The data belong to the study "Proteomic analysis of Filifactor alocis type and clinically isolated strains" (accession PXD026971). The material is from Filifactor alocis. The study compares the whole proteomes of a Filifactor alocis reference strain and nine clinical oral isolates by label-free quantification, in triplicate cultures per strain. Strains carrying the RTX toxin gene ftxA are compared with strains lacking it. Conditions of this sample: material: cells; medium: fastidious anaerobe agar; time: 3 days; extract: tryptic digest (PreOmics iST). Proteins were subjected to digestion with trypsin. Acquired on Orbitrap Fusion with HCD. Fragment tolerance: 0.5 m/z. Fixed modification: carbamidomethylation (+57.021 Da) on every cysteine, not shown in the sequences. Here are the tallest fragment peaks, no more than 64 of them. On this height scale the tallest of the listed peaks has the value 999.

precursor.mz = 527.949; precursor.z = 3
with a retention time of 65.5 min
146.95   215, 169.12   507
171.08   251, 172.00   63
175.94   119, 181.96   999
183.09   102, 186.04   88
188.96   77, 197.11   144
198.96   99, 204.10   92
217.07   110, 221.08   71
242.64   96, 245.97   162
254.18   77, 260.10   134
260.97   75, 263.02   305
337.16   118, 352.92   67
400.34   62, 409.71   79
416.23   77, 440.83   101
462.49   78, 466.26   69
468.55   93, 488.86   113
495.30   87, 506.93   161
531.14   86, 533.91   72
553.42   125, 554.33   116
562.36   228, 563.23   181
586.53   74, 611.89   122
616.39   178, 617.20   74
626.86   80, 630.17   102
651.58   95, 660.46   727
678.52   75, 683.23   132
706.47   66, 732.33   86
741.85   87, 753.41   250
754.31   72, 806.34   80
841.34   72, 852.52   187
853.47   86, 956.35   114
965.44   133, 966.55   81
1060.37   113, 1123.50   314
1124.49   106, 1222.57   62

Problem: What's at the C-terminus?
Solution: K, that is, lysine.

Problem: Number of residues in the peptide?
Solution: Length: 14 residues.

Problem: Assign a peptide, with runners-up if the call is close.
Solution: DM(+15.99)PVGTIVHNIELK 99%

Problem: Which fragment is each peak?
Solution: 146.95 y1; 260.10 y2; 263.02 b2; 440.83 y12(3+); 533.91 y9(2+); 553.42 y10-18(2+); 562.36 y10(2+); 611.89 y11(2+); 616.39 y5; 660.46 y12(2+); 753.41 y6; 754.31 y6 M+1; 852.52 y7; 853.47 y7 M+1; 965.44 y8; 966.55 y8 M+1; 1123.50 y10; 1124.49 y10 M+1; 1222.57 y11